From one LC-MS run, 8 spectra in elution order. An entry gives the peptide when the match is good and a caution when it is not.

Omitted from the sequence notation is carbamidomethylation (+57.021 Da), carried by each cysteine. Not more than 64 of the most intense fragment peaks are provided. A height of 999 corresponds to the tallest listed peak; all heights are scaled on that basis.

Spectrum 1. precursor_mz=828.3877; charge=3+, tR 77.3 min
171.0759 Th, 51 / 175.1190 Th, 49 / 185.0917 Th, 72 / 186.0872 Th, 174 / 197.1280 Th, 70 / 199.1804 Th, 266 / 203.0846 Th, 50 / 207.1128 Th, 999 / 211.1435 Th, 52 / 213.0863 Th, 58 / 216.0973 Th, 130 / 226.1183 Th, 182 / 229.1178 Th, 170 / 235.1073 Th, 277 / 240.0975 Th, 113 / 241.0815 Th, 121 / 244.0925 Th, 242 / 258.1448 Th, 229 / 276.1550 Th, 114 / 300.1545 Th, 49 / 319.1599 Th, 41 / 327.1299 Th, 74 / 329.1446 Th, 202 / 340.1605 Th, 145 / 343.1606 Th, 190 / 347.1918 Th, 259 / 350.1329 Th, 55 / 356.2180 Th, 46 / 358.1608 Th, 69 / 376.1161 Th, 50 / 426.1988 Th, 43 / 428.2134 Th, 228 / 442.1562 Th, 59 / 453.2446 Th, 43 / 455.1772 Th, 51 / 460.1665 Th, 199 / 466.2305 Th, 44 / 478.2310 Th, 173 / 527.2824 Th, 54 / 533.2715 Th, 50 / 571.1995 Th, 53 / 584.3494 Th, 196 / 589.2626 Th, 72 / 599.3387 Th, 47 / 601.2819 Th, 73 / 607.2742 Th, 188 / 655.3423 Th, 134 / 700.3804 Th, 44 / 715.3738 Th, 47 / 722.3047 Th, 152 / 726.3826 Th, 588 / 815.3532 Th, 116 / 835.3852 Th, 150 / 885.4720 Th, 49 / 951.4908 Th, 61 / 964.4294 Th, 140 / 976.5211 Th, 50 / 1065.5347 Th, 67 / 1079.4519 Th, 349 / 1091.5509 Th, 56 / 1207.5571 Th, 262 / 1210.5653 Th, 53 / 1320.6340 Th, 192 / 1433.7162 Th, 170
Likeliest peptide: YANETENDILLKDELDEMAEK [almost certain, 99%]
Modified residues: none | Formula: C105H167N25O42S | Explained intensity: 56% | Protein match: Plasma membrane-associated coenzyme Q6 reductase PGA3 (PGA3, Q12746) | Observed mass: 2482.141 Da | Cleavage: one end was not made by the enzyme | Order taken from the database: Y1-A2, N3-I9, E20-K21
Peak annotations:
- 207.1128: a2
- 1079.4519: y9
- 235.1073: b2
- 1207.5571: y10
- 347.1918: y3
- 244.0925: NE internal
- 258.1448: y2-18
- 460.1665: TEND internal
- 1320.6340: y11
- 343.1606: NDI internal
- 607.2742: y5
- 186.0872: AN internal
- 478.2310: y4
- 1433.7162: y12
- 229.1178: DI internal
- 722.3047: y6
- 835.3852: y7
- 964.4294: y8
- 216.0973: NE-28 internal
- 276.1550: y2
- 589.2626: y5-18
- 358.1608: DEL internal
- 376.1161: DEM internal
- 203.0846: MA internal

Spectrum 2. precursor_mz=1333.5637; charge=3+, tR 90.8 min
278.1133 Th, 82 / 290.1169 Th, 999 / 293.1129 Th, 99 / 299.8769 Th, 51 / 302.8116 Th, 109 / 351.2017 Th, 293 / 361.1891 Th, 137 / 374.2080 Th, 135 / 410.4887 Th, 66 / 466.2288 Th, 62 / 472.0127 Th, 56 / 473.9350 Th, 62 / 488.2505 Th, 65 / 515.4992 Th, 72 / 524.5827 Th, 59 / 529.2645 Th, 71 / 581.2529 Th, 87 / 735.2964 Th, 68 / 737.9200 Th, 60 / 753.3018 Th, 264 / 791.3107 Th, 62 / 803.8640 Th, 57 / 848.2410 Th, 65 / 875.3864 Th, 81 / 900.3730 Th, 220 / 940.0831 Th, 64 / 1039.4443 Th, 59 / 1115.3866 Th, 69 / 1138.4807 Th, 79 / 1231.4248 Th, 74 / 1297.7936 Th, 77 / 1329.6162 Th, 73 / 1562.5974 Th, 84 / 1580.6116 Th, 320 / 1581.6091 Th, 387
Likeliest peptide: TMGVPLYNASNDQIGGDVYEEYPDDDTHFGDDDFGK as its M+2 isotope [about even, 60%]
Observed mass: 3997.669 Da (M+2 peak)
Peak annotations:
- 290.1169: b3
- 1581.6091: y14 isotope
- 1580.6116: y14
- 351.2017: y3
- 753.3018: y7
- 900.3730: y8
- 374.2080: PLY internal
- 293.1129: YE internal
- 581.2529: y5
- 1562.5974: y14-18
- 278.1133: YN internal
- 1138.4807: y10
- 735.2964: y7-18
- 488.2505: PLYN internal
- 466.2288: y4

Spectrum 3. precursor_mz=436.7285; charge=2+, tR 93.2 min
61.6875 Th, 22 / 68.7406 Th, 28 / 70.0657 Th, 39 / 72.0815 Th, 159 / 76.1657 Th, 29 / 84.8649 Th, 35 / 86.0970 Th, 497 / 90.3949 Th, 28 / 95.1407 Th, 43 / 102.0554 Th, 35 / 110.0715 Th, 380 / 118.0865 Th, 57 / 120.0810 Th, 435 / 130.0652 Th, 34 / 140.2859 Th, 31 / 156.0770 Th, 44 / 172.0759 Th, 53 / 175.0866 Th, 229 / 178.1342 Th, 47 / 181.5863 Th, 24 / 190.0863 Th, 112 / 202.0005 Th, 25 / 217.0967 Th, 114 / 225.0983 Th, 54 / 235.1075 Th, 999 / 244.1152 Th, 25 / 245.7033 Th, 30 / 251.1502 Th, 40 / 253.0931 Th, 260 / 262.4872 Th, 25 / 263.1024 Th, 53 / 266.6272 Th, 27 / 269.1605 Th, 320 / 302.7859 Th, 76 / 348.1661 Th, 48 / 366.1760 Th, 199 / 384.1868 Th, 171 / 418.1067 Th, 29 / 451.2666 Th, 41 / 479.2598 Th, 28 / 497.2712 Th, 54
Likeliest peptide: DFLLDHL [highly likely, 95%]
Modified residues: none | Formula: C41H61N9O12 | Explained intensity: 70% | Protein match: [NU+] prion formation protein 1 (NEW1, Q08972) | Observed mass: 871.442 Da | Cleavage: one end was not made by the enzyme | Order taken from the database: D1-F2, H6-L7
Peak annotations:
- 235.1075: a2
- 86.0970: immonium L/I
- 120.0810: immonium F
- 110.0715: immonium H
- 269.1605: y2
- 253.0931: DH internal
- 366.1760: y3-18
- 384.1868: y3
- 497.2712: y4
- 225.0983: DH-28 internal
- 263.1024: b2
- 251.1502: y2-18
- 479.2598: y4-18

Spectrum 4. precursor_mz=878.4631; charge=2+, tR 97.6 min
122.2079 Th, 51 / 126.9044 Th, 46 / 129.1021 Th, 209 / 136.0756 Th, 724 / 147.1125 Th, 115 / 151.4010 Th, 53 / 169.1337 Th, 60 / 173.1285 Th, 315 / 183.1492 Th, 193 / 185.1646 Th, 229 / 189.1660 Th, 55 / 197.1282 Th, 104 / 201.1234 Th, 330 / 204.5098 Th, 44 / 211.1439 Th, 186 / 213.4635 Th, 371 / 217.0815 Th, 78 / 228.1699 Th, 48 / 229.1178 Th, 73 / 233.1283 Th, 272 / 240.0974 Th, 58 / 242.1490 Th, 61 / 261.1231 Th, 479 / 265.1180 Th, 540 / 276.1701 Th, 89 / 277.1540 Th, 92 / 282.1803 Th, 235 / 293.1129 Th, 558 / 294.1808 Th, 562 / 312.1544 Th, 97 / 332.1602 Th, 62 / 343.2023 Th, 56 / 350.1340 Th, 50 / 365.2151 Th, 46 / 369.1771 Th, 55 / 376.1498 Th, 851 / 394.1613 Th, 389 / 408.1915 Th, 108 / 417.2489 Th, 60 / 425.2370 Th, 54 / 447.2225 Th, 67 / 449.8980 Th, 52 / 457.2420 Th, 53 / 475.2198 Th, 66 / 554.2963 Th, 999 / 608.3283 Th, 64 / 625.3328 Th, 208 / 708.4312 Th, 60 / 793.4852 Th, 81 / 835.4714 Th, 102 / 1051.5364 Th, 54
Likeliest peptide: YETVLVDTPLAPYFK [almost certain, 99%]
Modified residues: none | Formula: C85H126N16O24 | Explained intensity: 80% | Protein match: V-type proton ATPase subunit d (VMA6, P32366) | Observed mass: 1754.912 Da | Cleavage: one end was not made by the enzyme | Order taken from the database: Y1-E2, V4-V6, D7-T8, P9-L10
Peak annotations:
- 554.2963: y4
- 376.1498: b3-18
- 136.0756: immonium Y
- 294.1808: y2
- 293.1129: b2
- 265.1180: a2
- 261.1231: PY internal
- 394.1613: b3
- 201.1234: TV internal
- 173.1285: TV-28 internal
- 233.1283: PY-28 internal
- 282.1803: PLA internal
- 129.1021: y1-18
- 625.3328: y5
- 183.1492: PL-28 internal
- 211.1439: PL internal
- 147.1125: y1
- 408.1915: PYF internal
- 835.4714: y7
- 277.1540: y2-17
- 276.1701: y2-18
- 217.0815: DT internal
- 475.2198: b4-18
- 332.1602: APY internal
- 1051.5364: y9
- 457.2420: y3

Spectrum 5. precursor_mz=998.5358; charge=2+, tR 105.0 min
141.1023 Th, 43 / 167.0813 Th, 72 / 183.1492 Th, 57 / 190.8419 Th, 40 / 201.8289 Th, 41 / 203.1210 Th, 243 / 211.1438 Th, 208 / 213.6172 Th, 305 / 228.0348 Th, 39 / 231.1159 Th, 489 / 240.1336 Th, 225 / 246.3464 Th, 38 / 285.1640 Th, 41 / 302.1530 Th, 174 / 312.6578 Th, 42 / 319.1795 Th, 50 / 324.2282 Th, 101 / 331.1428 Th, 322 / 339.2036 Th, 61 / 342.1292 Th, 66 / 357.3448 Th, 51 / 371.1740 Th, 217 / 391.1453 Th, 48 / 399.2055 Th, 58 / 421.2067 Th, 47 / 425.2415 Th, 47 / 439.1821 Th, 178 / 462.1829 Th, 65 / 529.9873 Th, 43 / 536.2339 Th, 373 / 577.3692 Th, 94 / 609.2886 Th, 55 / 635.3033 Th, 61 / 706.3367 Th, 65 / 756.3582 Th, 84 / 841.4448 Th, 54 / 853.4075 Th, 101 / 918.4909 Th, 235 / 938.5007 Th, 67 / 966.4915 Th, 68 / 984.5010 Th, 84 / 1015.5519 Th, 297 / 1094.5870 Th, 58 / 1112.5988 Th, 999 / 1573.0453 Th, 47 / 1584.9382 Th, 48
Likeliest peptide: MVACVPLLPPPEDVAFLK [highly likely, 90%]
Modified residues: only the fixed ones | Formula: C93H150N20O24S2 | Explained intensity: 66% | Protein match: 26S proteasome regulatory subunit RPN1 (RPN1, P38764) | Observed mass: 1995.057 Da | Cleavage: one end was not made by the enzyme | Order taken from the database: M1-V2, V5-L8, P11-D13, V14-K18
Peak annotations:
- 1112.5988: y10
- 231.1159: b2
- 536.2339: PPPED internal
- 331.1428: VAC internal
- 1015.5519: y9
- 203.1210: a2
- 918.4909: y8
- 211.1438: PL internal
- 439.1821: PPED internal
- 302.1530: b3
- 324.2282: PLL internal
- 577.3692: y5
- 342.1292: PED internal
- 462.1829: b4
- 635.3033: PPPEDV internal
- 1094.5870: y10-18
- 183.1492: PL-28 internal
- 609.2886: PPEDVA internal
- 421.2067: PPPE internal

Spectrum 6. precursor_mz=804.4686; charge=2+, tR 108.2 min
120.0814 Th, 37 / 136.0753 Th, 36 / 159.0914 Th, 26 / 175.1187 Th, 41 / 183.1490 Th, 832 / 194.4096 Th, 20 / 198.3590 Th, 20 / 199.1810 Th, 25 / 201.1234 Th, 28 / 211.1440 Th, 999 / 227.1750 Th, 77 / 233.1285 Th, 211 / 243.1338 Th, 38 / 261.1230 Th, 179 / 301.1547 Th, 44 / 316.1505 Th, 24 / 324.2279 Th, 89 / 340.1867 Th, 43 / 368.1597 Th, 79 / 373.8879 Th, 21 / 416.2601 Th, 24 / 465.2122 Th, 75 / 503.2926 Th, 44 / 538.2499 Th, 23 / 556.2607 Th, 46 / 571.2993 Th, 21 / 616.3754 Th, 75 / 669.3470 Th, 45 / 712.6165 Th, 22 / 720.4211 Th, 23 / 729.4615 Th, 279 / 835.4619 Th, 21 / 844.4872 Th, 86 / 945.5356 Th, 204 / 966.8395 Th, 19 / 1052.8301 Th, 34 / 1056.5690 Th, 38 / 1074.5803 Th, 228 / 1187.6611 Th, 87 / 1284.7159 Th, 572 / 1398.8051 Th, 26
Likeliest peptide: PLLPIETDILSQLR [almost certain, 99%]
Modified residues: none | Formula: C73H126N18O22 | Explained intensity: 80% | Protein match: ATP-dependent RNA helicase MAK5 (MAK5, P38112) | Observed mass: 1606.923 Da | Cleavage: one end was not made by the enzyme | Order taken from the database: P1-L2, Q12-L13
Peak annotations:
- 211.1440: b2
- 183.1490: a2
- 1284.7159: y11
- 729.4615: y6
- 1074.5803: y9
- 945.5356: y8
- 324.2279: b3
- 1187.6611: y10
- 844.4872: y7
- 227.1750: LL internal
- 616.3754: y5
- 556.2607: PIETD internal
- 669.3470: PIETDI internal
- 503.2926: y4
- 340.1867: PIE internal
- 175.1187: y1
- 1056.5690: y9-18
- 243.1338: IE internal
- 201.1234: LS internal
- 199.1810: LL-28 internal
- 416.2601: y3

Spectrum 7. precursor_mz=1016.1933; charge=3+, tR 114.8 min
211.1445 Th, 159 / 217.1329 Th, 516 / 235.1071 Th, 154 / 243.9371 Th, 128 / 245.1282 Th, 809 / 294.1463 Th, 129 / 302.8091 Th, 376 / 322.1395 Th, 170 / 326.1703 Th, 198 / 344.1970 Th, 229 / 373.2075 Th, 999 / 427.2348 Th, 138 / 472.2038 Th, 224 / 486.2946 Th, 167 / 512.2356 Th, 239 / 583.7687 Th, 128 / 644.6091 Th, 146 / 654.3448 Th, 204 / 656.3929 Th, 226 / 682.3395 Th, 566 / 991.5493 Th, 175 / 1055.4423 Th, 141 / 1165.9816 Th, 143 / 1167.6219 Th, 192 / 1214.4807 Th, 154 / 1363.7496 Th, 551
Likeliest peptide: SFSSSLASAEAQGVITFPVPIDADGIIPEK [about even, 60%]
Observed mass: 3045.558 Da
Peak annotations:
- 373.2075: y3
- 1363.7496: y13
- 512.2356: PIDAD internal
- 344.1970: FPV internal
- 656.3929: y6
- 326.1703: PID internal
- 1167.6219: y11
- 322.1395: b3
- 486.2946: y4
- 235.1071: b2
- 294.1463: a3

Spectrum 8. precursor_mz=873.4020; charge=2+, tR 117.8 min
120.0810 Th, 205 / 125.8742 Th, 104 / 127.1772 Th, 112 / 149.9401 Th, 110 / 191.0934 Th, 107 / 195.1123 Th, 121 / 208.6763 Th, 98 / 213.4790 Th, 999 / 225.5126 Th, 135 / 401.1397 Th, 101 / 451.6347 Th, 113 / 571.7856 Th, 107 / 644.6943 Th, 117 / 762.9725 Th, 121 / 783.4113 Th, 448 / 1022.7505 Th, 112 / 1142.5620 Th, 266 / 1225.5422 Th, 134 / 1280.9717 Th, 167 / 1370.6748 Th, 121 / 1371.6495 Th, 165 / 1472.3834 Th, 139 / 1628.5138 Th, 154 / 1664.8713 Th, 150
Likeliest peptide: DYPPMPFDGFLFGSR [about even, 60%]
Observed mass: 1744.789 Da
Peak annotations:
- 783.4113: y7
- 1142.5620: y10
- 120.0810: immonium F
- 1370.6748: y12
- 571.7856: y10(2+)

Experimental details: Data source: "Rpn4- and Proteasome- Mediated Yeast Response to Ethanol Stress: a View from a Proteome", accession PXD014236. The specimen is from Saccharomyces cerevisiae. Experimental condition: medium: YPD. The proteins were cleaved with trypsin. Run on Q Exactive HF.